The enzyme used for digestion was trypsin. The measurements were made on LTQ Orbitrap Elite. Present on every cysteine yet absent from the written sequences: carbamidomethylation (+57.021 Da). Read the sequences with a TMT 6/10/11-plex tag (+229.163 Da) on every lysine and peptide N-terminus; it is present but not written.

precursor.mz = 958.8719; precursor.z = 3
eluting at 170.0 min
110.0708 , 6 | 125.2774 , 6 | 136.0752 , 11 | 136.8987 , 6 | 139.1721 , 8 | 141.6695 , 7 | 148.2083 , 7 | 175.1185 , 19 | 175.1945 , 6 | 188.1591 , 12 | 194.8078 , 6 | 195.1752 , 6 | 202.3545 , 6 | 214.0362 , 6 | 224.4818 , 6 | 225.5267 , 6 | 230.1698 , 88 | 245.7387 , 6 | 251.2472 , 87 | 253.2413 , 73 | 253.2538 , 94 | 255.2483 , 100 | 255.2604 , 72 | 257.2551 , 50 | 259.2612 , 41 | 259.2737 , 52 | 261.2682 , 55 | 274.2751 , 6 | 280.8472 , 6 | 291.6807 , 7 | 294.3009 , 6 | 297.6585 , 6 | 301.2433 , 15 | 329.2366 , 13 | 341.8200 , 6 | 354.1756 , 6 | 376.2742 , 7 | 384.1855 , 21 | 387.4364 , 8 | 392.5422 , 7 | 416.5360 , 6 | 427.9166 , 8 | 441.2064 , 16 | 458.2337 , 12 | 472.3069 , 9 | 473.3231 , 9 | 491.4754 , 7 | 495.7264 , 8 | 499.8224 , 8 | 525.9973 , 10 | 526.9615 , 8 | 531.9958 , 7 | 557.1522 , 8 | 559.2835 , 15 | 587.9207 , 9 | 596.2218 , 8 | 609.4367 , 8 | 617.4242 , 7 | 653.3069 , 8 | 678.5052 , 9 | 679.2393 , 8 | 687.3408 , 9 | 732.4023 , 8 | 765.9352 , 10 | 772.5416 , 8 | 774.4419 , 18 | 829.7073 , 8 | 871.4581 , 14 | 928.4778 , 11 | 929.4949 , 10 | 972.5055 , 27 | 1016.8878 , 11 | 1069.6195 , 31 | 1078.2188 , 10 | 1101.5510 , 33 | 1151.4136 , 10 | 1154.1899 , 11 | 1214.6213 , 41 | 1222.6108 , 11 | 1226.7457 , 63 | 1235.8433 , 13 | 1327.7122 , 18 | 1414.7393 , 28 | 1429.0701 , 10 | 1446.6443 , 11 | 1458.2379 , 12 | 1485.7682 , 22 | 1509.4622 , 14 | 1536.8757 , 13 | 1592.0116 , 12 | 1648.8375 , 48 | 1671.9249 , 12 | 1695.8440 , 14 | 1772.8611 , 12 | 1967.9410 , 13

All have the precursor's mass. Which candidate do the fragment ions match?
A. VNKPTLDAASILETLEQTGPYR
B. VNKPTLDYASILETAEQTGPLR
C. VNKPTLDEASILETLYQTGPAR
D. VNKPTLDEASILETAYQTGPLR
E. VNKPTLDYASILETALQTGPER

The answer is VNKPTLDYASILETALQTGPER, option E. Matched b and y ions by option: 5 for A, 13 for B, 5 for C, 5 for D and 16 for E.

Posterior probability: 0.99
What each peak is: 136.0752 [imm. Y], 175.1185 [y1], 230.1698 [whole tag], 301.2433 [a1], 329.2366 [b1], 384.1855 [y3-NH3], 441.2064 [y4-NH3], 458.2337 [y4], 499.8224 [b5++], 559.2835 [y5], 687.3408 [y6], 765.9352 [b10-NH3++], 772.5416 [a3], 774.4419 [b10++], 871.4581 [y8], 972.5055 [y9], 1101.5510 [y10], 1214.6213 [y11], 1226.7457 [b7], 1327.7122 [y12], 1414.7393 [y13], 1485.7682 [y14], 1648.8375 [y15]